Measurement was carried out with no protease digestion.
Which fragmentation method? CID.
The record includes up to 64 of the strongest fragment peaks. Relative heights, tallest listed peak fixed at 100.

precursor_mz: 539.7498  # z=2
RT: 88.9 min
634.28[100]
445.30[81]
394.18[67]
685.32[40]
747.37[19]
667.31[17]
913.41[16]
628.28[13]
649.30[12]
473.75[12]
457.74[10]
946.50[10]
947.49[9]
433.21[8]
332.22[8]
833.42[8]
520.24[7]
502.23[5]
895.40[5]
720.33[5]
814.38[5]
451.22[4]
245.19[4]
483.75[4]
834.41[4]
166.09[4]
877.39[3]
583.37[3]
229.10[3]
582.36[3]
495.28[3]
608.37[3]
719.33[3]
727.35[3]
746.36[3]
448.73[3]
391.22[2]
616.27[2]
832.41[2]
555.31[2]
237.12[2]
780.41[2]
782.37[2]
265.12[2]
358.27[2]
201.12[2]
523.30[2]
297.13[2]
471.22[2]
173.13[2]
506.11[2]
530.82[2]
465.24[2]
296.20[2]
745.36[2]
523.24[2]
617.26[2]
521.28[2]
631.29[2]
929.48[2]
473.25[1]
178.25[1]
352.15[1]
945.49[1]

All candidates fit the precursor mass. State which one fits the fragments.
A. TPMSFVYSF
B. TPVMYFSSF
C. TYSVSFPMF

Selected: C, TYSVSFPMF. Matched b and y ions stand at 2 for A, 2 for B and 12 for C.

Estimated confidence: firm
Labelled peaks:
- 166.09: y1+
- 237.12: a2+
- 265.12: b2+
- 297.13: y2+
- 352.15: b3+
- 394.18: y3+
- 433.21: b4-H2O+
- 451.22: b4+
- 520.24: b5-H2O+
- 523.24: y4-H2O+
- 628.28: y5+
- 667.31: b6-H2O+
- 685.32: b6+
- 727.35: y6+
- 782.37: b7+
- 814.38: y7+
- 895.40: b8-H2O+
- 913.41: b8+
Likely also present: GIQDGYLSLL [z=2] - y2+ 245.19, y3+ 332.22, y4+ 445.30, b5+ 471.22, y5+ 608.37, b6+ 634.28, b7+ 747.37, y7+ 780.41